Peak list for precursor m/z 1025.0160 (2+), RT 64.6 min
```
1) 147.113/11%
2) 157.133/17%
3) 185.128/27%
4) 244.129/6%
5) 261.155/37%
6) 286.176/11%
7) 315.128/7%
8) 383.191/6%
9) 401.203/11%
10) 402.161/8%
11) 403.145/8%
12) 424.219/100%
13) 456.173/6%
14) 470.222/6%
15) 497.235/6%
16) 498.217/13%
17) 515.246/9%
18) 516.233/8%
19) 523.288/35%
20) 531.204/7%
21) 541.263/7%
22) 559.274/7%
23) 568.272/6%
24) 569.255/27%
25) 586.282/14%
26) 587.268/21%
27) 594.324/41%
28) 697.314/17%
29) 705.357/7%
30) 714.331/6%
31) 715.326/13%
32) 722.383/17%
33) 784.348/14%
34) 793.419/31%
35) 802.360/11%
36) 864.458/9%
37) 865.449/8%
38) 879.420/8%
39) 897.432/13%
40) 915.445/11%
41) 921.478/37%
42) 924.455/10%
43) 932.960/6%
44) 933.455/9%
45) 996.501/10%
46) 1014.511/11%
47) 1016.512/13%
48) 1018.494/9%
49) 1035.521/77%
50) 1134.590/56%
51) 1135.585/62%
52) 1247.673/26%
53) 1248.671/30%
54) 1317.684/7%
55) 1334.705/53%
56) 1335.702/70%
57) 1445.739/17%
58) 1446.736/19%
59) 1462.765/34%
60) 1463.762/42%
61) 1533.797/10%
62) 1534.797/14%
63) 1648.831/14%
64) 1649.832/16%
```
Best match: ALTDNAQ[Deamidated]SLVNGAAQAVYNK [0.95]
Modified residues: deamidation on Q7; Theoretical neutral mass: 2048.0174 Da; Mass error: -0.0 ppm; Explained intensity: 85%; Bonds covered: 18 of 19; Measured neutral mass: 2048.017 Da; Residues the ladder does not order: A1-L2
Fragment matches:
```
1) 147.113/11% "y1"
2) 157.133/17% "a2"
3) 185.128/27% "b2"
4) 244.129/6% "y2-NH3"
5) 261.155/37% "y2"
6) 286.176/11% "b3"
7) 315.128/7% "int(NAQ[Deamidated])"
8) 383.191/6% "b4-H2O"
9) 401.203/11% "b4"
10) 402.161/8% "int(TDNA)"
11) 403.145/8% "none"
12) 424.219/100% "y3"
13) 456.173/6% "none"
14) 470.222/6% "none"
15) 497.235/6% "b5-H2O"
16) 498.217/13% "b5-NH3"
17) 515.246/9% "b5"
18) 516.233/8% "none"
19) 523.288/35% "y4"
20) 531.204/7% "none"
21) 541.263/7% "none"
22) 559.274/7% "none"
23) 568.272/6% "b6-H2O"
24) 569.255/27% "b6-NH3"
25) 586.282/14% "b6"
26) 587.268/21% "none"
27) 594.324/41% "y5"
28) 697.314/17% "b7-H2O"
29) 705.357/7% "y6-NH3"
30) 714.331/6% "none"
31) 715.326/13% "b7"
32) 722.383/17% "y6"
33) 784.348/14% "b8-H2O"
34) 793.419/31% "y7"
35) 802.360/11% "b8"
36) 864.458/9% "y8"
37) 865.449/8% "none"
38) 879.420/8% "none"
39) 897.432/13% "b9-H2O"
40) 915.445/11% "b9"
41) 921.478/37% "y9"
42) 924.455/10% "none"
43) 932.960/6% "y18++"
44) 933.455/9% "y18++ iso1"
45) 996.501/10% "b10-H2O"
46) 1014.511/11% "b10"
47) 1016.512/13% "p-NH3++"
48) 1018.494/9% "y10-NH3"
49) 1035.521/77% "y10"
50) 1134.590/56% "y11"
51) 1135.585/62% "y11 iso1"
52) 1247.673/26% "y12"
53) 1248.671/30% "y12 iso1"
54) 1317.684/7% "y13-NH3"
55) 1334.705/53% "y13"
56) 1335.702/70% "y13 iso1"
57) 1445.739/17% "y14-H2O"
58) 1446.736/19% "y14-H2O iso1"
59) 1462.765/34% "none"
60) 1463.762/42% "none"
61) 1533.797/10% "none"
62) 1534.797/14% "y15"
63) 1648.831/14% "y16"
64) 1649.832/16% "y16 iso1"
```

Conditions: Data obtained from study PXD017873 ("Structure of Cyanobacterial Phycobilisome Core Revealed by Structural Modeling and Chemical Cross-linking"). The specimen is from Synechocystis sp. PCC 6803 substr. GT-S. The sample: treatment: BS3 chemical cross-linking. The sample was digested using trypsin. MS instrument: Q Exactive HF.